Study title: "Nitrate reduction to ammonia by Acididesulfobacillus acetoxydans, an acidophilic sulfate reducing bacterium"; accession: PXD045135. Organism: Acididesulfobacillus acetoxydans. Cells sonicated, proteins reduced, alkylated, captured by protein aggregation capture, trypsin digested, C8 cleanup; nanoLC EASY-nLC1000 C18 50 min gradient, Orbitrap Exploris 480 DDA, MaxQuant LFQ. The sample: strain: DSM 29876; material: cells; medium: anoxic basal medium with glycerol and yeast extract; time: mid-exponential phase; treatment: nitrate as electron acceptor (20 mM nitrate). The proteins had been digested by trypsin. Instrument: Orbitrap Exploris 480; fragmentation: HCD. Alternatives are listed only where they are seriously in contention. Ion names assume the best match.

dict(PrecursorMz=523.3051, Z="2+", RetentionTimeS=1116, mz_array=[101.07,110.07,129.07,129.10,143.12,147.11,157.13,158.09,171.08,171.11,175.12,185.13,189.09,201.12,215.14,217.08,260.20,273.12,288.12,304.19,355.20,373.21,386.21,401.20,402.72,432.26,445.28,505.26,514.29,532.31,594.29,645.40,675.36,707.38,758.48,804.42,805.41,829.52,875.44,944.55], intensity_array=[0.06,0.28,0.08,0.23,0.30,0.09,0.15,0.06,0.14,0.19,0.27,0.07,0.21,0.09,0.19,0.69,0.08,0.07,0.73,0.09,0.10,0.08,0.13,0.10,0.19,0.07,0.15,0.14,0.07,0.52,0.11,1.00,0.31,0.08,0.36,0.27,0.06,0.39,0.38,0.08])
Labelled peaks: {"immonium Q": 101.07, "y1-H2O": 129.10, "y1": 147.11, "int AI-CO": 157.13, "int AI": 185.13, "a2": 189.09, "int LS": 201.12, "b2": 217.08, "y2": 260.20, "int SGQ": 273.12, "b3": 288.12, "a4": 373.21, "int LSGQ": 386.21, "b4": 401.20, "y4": 445.28, "b5": 514.29, "y5": 532.31, "y6": 645.40, "y7": 758.48, "y8": 829.52, "y9": 944.55}
Call: TDAILSGQLK
Match probability: 90%
Molecular formula: C45H80N12O16 | Theoretical neutral mass: 1044.5815 Da | Intensity explained: 62% | Protein: Carbon monoxide dehydrogenase (DEACI_1305, A0A8S0WZ83) | Position in protein: 450-459 | Observed mass: 1044.596 Da | Termini: one end was not made by the enzyme | Order not fixed by the main ion series: G7-Q8